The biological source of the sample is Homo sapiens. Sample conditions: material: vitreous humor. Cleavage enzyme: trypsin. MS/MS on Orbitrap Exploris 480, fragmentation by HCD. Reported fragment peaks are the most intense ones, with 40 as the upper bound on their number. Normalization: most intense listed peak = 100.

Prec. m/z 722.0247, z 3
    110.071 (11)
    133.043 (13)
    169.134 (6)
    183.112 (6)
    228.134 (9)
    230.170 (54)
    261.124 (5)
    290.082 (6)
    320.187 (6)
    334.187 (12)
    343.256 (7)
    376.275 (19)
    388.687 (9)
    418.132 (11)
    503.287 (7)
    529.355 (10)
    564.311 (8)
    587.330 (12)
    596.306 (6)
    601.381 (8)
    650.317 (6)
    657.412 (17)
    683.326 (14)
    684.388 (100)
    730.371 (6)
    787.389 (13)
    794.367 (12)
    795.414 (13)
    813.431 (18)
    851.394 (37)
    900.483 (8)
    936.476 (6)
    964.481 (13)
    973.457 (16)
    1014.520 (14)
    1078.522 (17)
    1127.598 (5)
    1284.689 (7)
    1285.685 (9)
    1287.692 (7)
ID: [+229.1629]-LC[+57.0215]M[+15.9949]GSGLNLC[+57.0215]EPN[-17.0265]NK[+229.1629]
Estimated probability: 0.35
Alternative assignments: [+229.1629]-LC[+57.0215]M[+15.9949]GSGLNLC[+57.0215]EPNN[-17.0265]K[+229.1629], probability 0.35; something else, probability 0.30
Precursor neutral mass: 2163.052 Da
Peak assignments (top candidate):
    110.071 (11) <?>
    133.043 (13) <Imm-C(cam)>
    169.134 (6) <?>
    183.112 (6) <?>
    228.134 (9) <internal-LN>
    230.170 (54) <cleaved tag>
    261.124 (5) <?>
    290.082 (6) <internal-C[+57.0215]E>
    320.187 (6) <?>
    334.187 (12) <y4-NH3 2+>
    343.256 (7) <b1>
    376.275 (19) <y1>
    388.687 (9) <?>
    418.132 (11) <?>
    503.287 (7) <b2>
    529.355 (10) <?>
    564.311 (8) <?>
    587.330 (12) <y3>
    596.306 (6) <?>
    601.381 (8) <?>
    650.317 (6) <b3>
    657.412 (17) <?>
    683.326 (14) <?>
    684.388 (100) <y4>
    730.371 (6) <b5-CH4SO>
    787.389 (13) <?>
    794.367 (12) <b5>
    795.414 (13) <y5-H2O>
    813.431 (18) <y5>
    851.394 (37) <b6>
    900.483 (8) <b7-CH4SO>
    936.476 (6) <?>
    964.481 (13) <b7>
    973.457 (16) <y6>
    1014.520 (14) <b8-CH4SO>
    1078.522 (17) <b8>
    1127.598 (5) <?>
    1284.689 (7) <?>
    1285.685 (9) <?>
    1287.692 (7) <?>